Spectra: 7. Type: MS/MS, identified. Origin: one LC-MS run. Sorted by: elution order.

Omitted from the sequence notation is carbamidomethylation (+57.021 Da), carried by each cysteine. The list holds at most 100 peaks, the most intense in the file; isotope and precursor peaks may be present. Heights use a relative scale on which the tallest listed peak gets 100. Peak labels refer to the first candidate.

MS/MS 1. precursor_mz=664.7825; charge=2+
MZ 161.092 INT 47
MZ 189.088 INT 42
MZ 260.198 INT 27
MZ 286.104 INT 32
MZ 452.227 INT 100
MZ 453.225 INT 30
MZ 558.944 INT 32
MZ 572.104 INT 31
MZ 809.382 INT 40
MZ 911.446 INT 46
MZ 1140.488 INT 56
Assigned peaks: 452.23 y4+, 1140.49 y10+, 161.09 a2+, 189.09 b2+, 809.38 y7+, 286.10 b3-H2O+
Top hit: TSDDTEEVGGYR (confidence 0.90)

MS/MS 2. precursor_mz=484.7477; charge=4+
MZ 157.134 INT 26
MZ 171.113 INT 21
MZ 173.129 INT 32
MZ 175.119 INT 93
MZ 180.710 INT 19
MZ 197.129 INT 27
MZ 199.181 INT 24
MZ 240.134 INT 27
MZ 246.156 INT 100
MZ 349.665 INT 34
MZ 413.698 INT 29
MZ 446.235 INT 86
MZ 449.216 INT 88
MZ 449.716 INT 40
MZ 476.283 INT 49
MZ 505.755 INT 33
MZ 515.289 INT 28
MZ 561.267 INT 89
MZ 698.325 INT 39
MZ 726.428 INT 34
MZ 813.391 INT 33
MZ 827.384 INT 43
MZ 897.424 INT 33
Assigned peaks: 246.16 y2+, 175.12 y1+, 561.27 y5+, 449.22 y9++, 446.24 y4+, 449.72 y9++ M+1, 698.33 y6+, 349.67 y6++, 897.42 y9+, 813.39 b9+, 505.76 y10++, 413.70 y8++, 171.11 internal GL
Top hit: KPGSGSNQGLLAGAHDAEAR (confidence 0.90)

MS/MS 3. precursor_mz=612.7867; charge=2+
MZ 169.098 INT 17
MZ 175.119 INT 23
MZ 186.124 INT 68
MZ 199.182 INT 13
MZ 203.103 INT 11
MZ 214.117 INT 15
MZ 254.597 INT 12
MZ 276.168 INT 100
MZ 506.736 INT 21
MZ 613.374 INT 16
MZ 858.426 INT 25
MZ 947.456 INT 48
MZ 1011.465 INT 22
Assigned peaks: 276.17 y2+, 186.12 a2+, 947.46 y9-CH4SO+, 175.12 y1+, 1011.47 y9+, 214.12 b2+
Top hit: NVPGM[Oxidation]YGVDTR (confidence 0.90)

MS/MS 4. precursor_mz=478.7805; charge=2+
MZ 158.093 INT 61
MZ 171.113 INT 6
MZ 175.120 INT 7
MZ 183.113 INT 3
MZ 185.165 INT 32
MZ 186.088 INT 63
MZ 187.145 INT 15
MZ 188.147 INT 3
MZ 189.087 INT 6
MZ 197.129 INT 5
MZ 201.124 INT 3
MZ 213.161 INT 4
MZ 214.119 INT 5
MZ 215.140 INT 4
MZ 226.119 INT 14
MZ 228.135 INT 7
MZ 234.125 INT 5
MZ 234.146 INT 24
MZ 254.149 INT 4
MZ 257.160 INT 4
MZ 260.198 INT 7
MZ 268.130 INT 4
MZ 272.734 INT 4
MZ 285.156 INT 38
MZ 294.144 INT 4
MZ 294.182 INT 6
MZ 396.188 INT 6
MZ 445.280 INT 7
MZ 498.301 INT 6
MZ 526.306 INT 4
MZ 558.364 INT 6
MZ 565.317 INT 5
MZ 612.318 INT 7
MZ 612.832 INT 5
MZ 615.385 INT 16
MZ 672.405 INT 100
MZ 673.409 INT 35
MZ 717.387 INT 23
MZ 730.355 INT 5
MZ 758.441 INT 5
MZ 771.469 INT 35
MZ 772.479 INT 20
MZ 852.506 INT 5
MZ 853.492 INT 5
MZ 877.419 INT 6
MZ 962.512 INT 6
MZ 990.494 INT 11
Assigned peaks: 672.41 y7+, 186.09 b2+, 158.09 a2+, 285.16 b3+, 771.47 y8+, 673.41 y7+ M+1, 772.48 y8+ M+1, 615.39 y6+, 445.28 y4+, 228.14 internal AVG, 260.20 y2+, 171.11 internal AV, 558.36 y5+, 214.12 internal VGG, 257.16 a3+, 268.13 b3-NH3+
Top hit: NAVGGLGQIK (confidence 0.99)

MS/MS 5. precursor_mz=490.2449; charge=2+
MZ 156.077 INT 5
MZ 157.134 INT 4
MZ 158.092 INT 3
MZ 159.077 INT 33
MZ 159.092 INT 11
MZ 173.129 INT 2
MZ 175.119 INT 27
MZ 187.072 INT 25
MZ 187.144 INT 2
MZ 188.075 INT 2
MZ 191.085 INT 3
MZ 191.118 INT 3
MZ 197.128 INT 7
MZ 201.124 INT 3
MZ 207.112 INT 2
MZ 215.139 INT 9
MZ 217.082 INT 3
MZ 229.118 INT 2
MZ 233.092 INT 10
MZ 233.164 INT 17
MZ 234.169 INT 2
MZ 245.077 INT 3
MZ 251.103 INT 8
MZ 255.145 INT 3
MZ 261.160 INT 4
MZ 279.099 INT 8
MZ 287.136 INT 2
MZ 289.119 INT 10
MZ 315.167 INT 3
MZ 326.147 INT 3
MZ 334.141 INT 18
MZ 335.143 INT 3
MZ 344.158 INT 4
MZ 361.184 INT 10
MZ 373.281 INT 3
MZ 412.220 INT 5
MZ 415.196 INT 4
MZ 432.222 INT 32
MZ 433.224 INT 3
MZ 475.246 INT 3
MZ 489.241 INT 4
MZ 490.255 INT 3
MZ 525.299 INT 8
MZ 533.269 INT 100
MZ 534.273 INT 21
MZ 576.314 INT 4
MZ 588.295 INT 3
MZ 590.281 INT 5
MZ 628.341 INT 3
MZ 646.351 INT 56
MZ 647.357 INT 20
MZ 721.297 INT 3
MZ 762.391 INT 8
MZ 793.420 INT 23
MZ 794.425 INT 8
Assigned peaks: 533.27 y5+, 646.35 y6+, 159.08 a2+, 432.22 y4+, 175.12 y1+, 187.07 b2+, 793.42 y7+, 534.27 y5+ M+1, 647.36 y6+ M+1, 334.14 b3+, 233.16 internal FL-CO, 361.18 y3+, 215.14 internal LT, 794.43 y7+ M+1, 197.13 internal LT-H2O, 415.20 y4-NH3+, 261.16 internal FL, 344.16 y3-NH3+, 628.34 y6-H2O+, 335.14 b3+ M+1, 433.22 y4+ M+1, 158.09 y1-NH3+, 315.17 y6-NH3++, 287.14 y2-NH3+, 234.17 internal FL-CO M+1, 187.14 internal LT-CO, 188.08 b2+ M+1
Top hit: DAFLTAGER (confidence 0.99)

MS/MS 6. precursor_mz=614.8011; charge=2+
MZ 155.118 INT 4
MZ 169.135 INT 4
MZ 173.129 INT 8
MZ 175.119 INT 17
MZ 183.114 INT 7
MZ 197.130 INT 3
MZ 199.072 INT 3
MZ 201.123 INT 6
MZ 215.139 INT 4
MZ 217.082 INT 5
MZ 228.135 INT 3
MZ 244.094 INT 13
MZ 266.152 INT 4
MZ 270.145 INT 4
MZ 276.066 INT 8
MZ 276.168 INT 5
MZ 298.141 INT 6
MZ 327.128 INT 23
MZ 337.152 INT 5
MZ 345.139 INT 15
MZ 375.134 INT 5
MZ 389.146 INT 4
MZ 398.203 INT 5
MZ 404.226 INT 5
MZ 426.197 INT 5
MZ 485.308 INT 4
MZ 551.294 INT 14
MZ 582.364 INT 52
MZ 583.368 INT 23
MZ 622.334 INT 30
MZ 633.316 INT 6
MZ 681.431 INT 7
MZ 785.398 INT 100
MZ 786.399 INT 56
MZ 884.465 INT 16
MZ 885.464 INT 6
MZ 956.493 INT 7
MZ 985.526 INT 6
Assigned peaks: 785.40 y6+, 786.40 y6+ M+1, 622.33 y5+, 327.13 b4-H2O+, 175.12 y1+, 884.47 y7+, 345.14 b4+, 551.29 y4+, 244.09 b3+, 173.13 internal TV-CO, 183.11 internal TV-H2O, 885.46 y7+ M+1, 201.12 internal TV, 276.17 y2+, 426.20 b5-H2O+, 217.08 internal DT, 404.23 y3+, 199.07 internal DT-H2O
Top hit: GADTVYAFQTR (confidence 0.99)
Likely co-fragmented peptide: ASICDVPPAGLK (2+), giving 485.31 y5+, 582.36 y6+, 681.43 y7+, 956.49 y9+

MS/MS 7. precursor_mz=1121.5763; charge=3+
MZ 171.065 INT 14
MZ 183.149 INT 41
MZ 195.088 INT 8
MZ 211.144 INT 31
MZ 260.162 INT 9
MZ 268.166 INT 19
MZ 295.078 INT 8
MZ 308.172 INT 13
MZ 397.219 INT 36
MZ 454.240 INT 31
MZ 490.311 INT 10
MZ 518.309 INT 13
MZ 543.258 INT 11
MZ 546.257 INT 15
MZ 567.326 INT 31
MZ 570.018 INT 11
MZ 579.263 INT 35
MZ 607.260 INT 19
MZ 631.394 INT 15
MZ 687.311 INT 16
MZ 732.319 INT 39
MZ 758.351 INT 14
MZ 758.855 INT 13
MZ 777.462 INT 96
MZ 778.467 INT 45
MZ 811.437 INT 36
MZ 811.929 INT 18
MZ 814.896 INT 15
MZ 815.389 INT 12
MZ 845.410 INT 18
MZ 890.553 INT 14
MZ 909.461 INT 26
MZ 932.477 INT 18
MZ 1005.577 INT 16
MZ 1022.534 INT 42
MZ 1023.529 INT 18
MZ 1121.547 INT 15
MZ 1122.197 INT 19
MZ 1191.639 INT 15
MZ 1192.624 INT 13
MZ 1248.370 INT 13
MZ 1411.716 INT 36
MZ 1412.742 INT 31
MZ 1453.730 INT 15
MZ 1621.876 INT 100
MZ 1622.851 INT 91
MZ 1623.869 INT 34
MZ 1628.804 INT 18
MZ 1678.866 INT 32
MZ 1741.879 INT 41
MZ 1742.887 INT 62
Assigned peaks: 1621.88 y15+, 777.46 y7+, 1742.89 b16+ M+1, 778.47 y7+ M+1, 1741.88 b16+, 183.15 internal IP-CO, 1411.72 y13+, 397.22 y3+, 811.44 y15++, 579.26 a6+, 211.14 internal IP, 567.33 y5+, 454.24 y4+, 268.17 internal PLG, 607.26 b6+, 1628.80 b15+, 1005.58 y9+, 546.26 internal PLGYD, 631.39 internal PIIGHL, 1191.64 y11+, 814.90 b15++, 890.55 y8+, 758.35 b14++, 308.17 internal IGH, 518.31 internal PIIGH, 758.86 b14++ M+1, 543.26 b6-CH4SO+, 260.16 y2+, 295.08 internal M[Oxidation]M[Oxidation], 195.09 internal GH
Top hit: AAM[Oxidation]M[Oxidation]GILGLMVHEEIIPLGYDADLPIIGHLQ (confidence 0.85)

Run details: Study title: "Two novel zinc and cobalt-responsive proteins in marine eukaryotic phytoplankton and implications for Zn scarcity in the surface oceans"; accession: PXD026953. Log-phase biomass pooled from duplicate cultures; SDS/HEPES lysis, DTT/iodoacetamide, magnetic bead (SP3-like) cleanup, overnight trypsin digestion; reverse-phase LC-MS/MS on a Q Exactive, technical triplicate injections, spectral counting. Recorded for this sample: organism: Thalassiosira pseudonana; strain: CCMP1335; material: whole cells; treatment: cobalt added (no zinc); time: log phase; medium: EDTA-buffered trace metal seawater medium. Proteins were subjected to digestion with trypsin. Mass spectrometer used: Q Exactive.